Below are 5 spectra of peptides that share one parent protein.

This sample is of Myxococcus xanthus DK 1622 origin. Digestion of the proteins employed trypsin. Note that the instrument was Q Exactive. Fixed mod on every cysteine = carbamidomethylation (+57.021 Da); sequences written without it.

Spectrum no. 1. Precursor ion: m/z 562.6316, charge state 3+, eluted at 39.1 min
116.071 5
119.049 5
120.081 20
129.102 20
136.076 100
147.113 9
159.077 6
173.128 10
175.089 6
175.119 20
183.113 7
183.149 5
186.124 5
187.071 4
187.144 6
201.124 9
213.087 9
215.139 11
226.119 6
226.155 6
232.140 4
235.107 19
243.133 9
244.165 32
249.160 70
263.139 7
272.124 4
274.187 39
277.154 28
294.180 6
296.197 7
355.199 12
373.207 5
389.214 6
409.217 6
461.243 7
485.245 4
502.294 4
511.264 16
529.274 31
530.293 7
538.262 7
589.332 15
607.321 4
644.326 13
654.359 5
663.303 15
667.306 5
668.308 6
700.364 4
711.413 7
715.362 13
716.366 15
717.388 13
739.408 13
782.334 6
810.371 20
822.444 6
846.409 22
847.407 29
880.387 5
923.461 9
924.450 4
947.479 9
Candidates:
- RAEATPLTEQSIDVR 0.99
Ion assignments: {"274.187": "y2+", "529.274": "b5+", "175.119": "y1+", "511.264": "b5-H2O+", "589.332": "y5+", "739.408": "b7+", "717.388": "y6+", "947.479": "y8+", "711.413": "a7+", "389.214": "y3+", "822.444": "b8-H2O+", "700.364": "y6-NH3+", "272.124": "AEA internal", "502.294": "y4+"}

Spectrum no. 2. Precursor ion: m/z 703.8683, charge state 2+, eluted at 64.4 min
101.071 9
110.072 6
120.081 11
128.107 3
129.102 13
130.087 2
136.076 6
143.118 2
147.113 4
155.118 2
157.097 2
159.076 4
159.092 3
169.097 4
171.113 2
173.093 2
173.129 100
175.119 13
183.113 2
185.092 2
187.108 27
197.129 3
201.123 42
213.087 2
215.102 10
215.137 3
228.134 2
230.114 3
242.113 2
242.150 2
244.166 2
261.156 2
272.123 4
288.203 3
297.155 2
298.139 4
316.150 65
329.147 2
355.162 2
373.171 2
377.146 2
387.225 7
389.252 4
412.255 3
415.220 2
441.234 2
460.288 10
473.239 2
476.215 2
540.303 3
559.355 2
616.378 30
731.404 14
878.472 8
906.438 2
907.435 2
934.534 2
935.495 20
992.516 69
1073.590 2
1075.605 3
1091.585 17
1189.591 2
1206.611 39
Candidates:
- TVDVGGFDGVATLR 0.99
Ion assignments: {"173.129": "a2+", "992.516": "y10+", "316.150": "b3+", "201.123": "b2+", "1206.611": "y12+", "616.378": "y6+", "187.108": "VD-CO internal", "935.495": "y9+", "1091.585": "y11+", "731.404": "y7+", "129.102": "VG-CO internal", "175.119": "y1+", "120.081": "Imm-F", "215.102": "VD internal", "460.288": "y4+", "878.472": "y8+", "387.225": "a4+", "389.252": "y3+", "272.123": "DVG internal", "298.139": "b3-H2O+", "288.203": "y2+", "197.129": "TL-H2O internal", "215.137": "TL internal", "171.113": "VA internal", "329.147": "DVGG internal", "228.134": "GVA internal", "183.113": "b2-H2O+", "157.097": "VG internal", "377.146": "GGFD internal", "415.220": "b4+", "143.118": "VA-CO internal", "1189.591": "y12-NH3+", "173.093": "AT internal", "559.355": "y5+"}

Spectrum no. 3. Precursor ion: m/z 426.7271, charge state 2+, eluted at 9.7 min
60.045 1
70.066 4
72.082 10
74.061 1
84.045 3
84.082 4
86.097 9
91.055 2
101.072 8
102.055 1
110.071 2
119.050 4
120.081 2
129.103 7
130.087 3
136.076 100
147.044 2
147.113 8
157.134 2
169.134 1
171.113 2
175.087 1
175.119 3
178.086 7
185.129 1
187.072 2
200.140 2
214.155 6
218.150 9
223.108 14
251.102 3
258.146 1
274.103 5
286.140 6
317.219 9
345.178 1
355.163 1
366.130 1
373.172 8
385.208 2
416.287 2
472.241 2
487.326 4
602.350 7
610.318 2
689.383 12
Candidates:
- YSDAVVAK 0.99
Ion assignments: {"136.076": "Imm-Y", "223.108": "a2+", "689.383": "y7+", "72.082": "Imm-V", "317.219": "y3+", "218.150": "y2+", "373.172": "SDAV internal", "147.113": "y1+", "602.350": "y6+", "129.103": "y1-H2O+", "286.140": "DAV internal", "274.103": "SDA internal", "84.082": "Imm-K-NH3", "487.326": "y5+", "251.102": "b2+", "130.087": "y1-NH3+", "416.287": "y4+", "385.208": "DAVV internal", "187.072": "DA internal", "200.140": "y2-H2O+", "171.113": "AV internal", "366.130": "b3+", "60.045": "Imm-S"}

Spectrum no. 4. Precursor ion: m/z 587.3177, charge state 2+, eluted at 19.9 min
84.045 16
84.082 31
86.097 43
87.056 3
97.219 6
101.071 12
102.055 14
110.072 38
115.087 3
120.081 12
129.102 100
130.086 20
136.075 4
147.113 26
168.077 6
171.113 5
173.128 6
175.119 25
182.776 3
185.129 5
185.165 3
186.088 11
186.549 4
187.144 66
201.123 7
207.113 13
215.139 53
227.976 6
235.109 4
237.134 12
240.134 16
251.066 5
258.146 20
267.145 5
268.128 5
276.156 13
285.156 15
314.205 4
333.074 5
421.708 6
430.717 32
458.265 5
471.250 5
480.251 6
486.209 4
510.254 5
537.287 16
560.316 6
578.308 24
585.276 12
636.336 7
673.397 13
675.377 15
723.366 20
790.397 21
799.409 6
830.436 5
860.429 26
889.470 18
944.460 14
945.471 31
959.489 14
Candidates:
- TLVHSFNVEK 0.99
Ion assignments: {"129.102": "y1-H2O+", "187.144": "a2+", "215.139": "b2+", "86.097": "Imm-L/I", "110.072": "Imm-H", "430.717": "y7++", "84.082": "Imm-K-NH3", "147.113": "y1+", "860.429": "y7+", "578.308": "prec-H2O++", "258.146": "y2-H2O+", "130.086": "y1-NH3+", "723.366": "y6+", "84.045": "Imm-E-H2O", "959.489": "y8+", "102.055": "Imm-E", "276.156": "y2+", "207.113": "SF-CO internal", "237.134": "VH internal", "120.081": "Imm-F", "636.336": "y5+", "421.708": "y7-H2O++", "480.251": "y8++", "799.409": "b7+", "471.250": "y4-H2O+", "235.109": "SF internal", "486.209": "HSFN internal", "314.205": "b3+", "87.056": "Imm-N"}

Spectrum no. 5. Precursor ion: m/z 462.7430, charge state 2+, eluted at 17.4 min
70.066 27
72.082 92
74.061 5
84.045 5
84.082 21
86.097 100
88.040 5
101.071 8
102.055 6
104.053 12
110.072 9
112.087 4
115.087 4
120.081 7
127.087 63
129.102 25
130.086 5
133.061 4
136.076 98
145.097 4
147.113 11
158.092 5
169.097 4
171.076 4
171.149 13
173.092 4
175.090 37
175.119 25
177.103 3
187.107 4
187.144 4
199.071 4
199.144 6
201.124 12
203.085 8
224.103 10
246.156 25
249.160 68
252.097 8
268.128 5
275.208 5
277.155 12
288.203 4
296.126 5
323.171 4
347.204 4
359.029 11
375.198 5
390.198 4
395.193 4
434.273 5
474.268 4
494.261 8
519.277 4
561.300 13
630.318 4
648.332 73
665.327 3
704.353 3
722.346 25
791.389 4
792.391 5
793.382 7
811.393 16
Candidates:
- LYSSVEAR 0.99
Ion assignments: {"86.097": "Imm-L/I", "136.076": "Imm-Y", "72.082": "Imm-V", "648.332": "y6+", "249.160": "a2+", "175.119": "y1+", "246.156": "y2+", "811.393": "y7+", "561.300": "y5+", "277.155": "b2+", "793.382": "y7-H2O+", "102.055": "Imm-E", "158.092": "y1-NH3+", "375.198": "y3+", "84.045": "Imm-E-H2O", "112.087": "Imm-R-NH3", "474.268": "y4+", "630.318": "y6-H2O+", "169.097": "SV-H2O internal", "187.107": "SV internal"}

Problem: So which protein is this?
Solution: Alpha-2-macroglobulin (MXAN_0585, Q1DES0).